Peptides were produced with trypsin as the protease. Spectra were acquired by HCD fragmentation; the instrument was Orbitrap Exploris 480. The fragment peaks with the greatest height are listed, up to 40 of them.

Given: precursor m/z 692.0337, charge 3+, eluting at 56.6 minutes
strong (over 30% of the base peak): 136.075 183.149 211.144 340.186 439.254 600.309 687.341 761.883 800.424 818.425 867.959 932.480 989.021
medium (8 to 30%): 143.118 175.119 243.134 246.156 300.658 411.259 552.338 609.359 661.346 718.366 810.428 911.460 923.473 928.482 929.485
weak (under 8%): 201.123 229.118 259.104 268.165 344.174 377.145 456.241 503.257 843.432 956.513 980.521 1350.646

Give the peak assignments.
immonium Y	136.075
y1	175.119
a2	183.149
int IS	201.123
b2	211.144
int EV	229.118
int LE	243.134
int SNG	259.104
b3	340.186
a4	411.259
b4	439.254
b5	552.338
y11(2+)	661.346
y12(2+)	718.366
y13(2+)	761.883
b8	810.428
y14(2+)	818.425
y7-NH3	843.432
y15(2+)	867.959
y16-H2O(2+)	923.473
y16(2+)	932.480
y8-NH3	956.513
y17(2+)	989.021

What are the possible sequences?
PLEVISNGYQISLEEARR (prob. 0.99)

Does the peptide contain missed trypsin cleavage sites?
The chain stayed uncut after R17, which makes 1.

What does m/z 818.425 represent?
m/z 818.425 is y14(2+): the last 14 residues (ISNGYQISLEEARR), charge 2+.